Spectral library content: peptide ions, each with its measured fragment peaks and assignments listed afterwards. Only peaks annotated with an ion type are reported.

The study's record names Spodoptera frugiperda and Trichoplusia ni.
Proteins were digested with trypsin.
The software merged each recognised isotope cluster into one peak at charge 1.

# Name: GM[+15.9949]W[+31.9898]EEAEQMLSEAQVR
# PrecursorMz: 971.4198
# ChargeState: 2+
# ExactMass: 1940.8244
|m/z|int|Annotation|
|---:|---:|---:|
|158.0924|17|y1-NH3|
|175.1190|67|y1|
|205.0642|31|b2|
|274.1873|23|y2|
|320.1242|12|int W[+31.9898]E-CO|
|348.1186|33|int W[+31.9898]E|
|359.1357|14|b3-CH4SO|
|402.2457|24|y3|
|423.1338|36|b3|
|473.2837|59|y4|
|477.1610|17|int W[+31.9898]EE|
|552.1748|13|b4|
|602.3285|26|y5|
|689.3574|100|y6|
|802.4415|75|y7|
|933.4821|82|y8|
|1044.5186|22|y9-NH3|
|1061.5411|86|y9|
|1172.5714|14|y10-H2O|
|1190.5837|88|y10|
|1261.6201|95|y11|
|1372.6494|18|y12-H2O|
|1390.6614|56|y12|
|1519.7076|20|y13|
Match probability: 90%

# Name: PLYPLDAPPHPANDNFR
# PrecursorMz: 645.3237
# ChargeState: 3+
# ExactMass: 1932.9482
|m/z|int|Annotation|
|---:|---:|---:|
|110.0716|36|imm. H|
|120.0810|9|imm. F|
|136.0758|36|imm. Y|
|141.1023|8|int AP-CO|
|169.0972|6|int AP|
|175.1190|18|y1|
|183.1492|100|a2|
|211.1441|84|b2|
|235.1196|11|int PH|
|304.1771|5|y2-H2O|
|326.1708|26|int PLD|
|332.1707|5|int PPH|
|374.2056|12|b3|
|397.2087|11|int PLDA|
|436.2303|16|y3|
|489.2377|4|int YPLD|
|665.2987|6|y5|
|736.3361|8|y6|
|833.3896|74|y7|
|952.4382|8|y8-H2O|
|970.4476|23|y8|
|1067.5013|34|y9|
|1164.5540|81|y10|
|1235.5897|15|y11|
|1350.6165|7|y12|
|1463.7031|7|y13|
|1560.7549|10|y14|
Match probability: 99%